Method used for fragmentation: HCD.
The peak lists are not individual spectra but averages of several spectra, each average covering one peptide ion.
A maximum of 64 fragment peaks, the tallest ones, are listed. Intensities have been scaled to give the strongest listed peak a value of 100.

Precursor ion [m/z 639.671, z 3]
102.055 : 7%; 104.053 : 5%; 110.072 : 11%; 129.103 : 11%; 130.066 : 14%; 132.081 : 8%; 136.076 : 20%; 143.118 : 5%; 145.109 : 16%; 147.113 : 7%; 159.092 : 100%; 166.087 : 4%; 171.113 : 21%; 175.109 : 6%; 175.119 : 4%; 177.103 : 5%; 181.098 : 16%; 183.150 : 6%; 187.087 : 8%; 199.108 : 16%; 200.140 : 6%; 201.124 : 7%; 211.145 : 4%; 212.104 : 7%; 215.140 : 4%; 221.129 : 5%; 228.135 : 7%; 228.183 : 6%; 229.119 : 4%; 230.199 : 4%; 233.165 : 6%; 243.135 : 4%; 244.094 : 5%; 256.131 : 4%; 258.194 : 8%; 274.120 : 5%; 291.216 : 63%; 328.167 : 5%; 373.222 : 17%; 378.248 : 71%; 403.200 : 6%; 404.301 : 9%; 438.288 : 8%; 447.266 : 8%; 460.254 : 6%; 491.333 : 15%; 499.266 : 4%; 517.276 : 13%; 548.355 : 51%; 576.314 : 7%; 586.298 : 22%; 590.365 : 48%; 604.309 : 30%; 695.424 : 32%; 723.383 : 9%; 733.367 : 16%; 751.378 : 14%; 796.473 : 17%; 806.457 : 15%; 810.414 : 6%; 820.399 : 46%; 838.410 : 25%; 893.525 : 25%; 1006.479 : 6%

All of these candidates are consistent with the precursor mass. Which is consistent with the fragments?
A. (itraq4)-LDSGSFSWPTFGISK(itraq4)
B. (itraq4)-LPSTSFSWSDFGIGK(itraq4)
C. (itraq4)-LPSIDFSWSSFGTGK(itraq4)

Which one? A, (itraq4)-LDSGSFSWPTFGISK(itraq4).

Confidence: 99%
What each peak is: y_1 +K(itraq4) (291.216) | y_2 +S (378.248) | y_3 +I (491.333) | y_4 +G (548.355) | y_5 +F (695.424) | y_6 +T (796.473) | y_7 +P (893.525) | y_7++ (447.266) | b_1 +(itraq4)-L (258.194) | b_2 +D (373.222) | b_3 +S (460.254) | b_4 +G (517.276) | b_5 +S (604.309) | b_6 +F (751.378) | b_7 +S (838.410) | b_4-H2O (499.266) | b_5-H2O (586.298) | b_6-H2O (733.367) | b_7-H2O (820.399) | b_8-H2O (1006.479) | a_1 (230.199) | a_5 (576.314) | a_6 (723.383) | a_7 (810.414) | int(GI-CO) (143.118) | int(GI) (171.113) | int(PT-H2O) (181.098) | int(PT) (199.108) | int(IS) (201.124) | int(SW) (274.120) | int(PTFG) (403.200) | imm. W (159.092) | cleaved tag (145.109)